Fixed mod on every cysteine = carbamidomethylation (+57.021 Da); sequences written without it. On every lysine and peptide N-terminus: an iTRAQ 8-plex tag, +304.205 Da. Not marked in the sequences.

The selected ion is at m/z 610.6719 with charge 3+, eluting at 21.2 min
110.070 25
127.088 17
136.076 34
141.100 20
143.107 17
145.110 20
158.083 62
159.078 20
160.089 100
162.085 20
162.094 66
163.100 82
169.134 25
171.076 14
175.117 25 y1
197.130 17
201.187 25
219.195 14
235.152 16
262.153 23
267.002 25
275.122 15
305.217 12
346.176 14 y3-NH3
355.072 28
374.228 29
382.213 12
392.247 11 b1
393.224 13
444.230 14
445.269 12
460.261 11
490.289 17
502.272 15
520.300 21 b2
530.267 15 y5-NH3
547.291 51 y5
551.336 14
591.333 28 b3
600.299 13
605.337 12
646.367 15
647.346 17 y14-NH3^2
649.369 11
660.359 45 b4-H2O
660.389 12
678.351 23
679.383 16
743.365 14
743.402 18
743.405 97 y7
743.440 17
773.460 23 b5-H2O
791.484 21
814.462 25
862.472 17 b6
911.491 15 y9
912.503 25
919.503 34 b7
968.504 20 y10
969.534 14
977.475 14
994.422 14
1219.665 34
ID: SQASLAGPAPVSPSTR
Posterior probability: 0.99
PTMs: only the fixed ones; Chemical formula: C71[13C]7H132N23[15N]O26; Calculated monoisotopic mass: 1828.9950 Da; Explained intensity: 28%; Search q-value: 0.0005; Protein match: Cingulin (CGN, A0ABI8AER9); Location: 150-165; Organism: Felis catus; Precursor neutral mass: 1828.994 Da; Stretches of unproven order: S4-A6, P8-A9, P10-V11, S12-T15

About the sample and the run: Source species: Felis catus. Conditions of this sample: time: 7 days post-infection. Digestion of the proteins employed trypsin. The peptides were measured on TripleTOF 5600.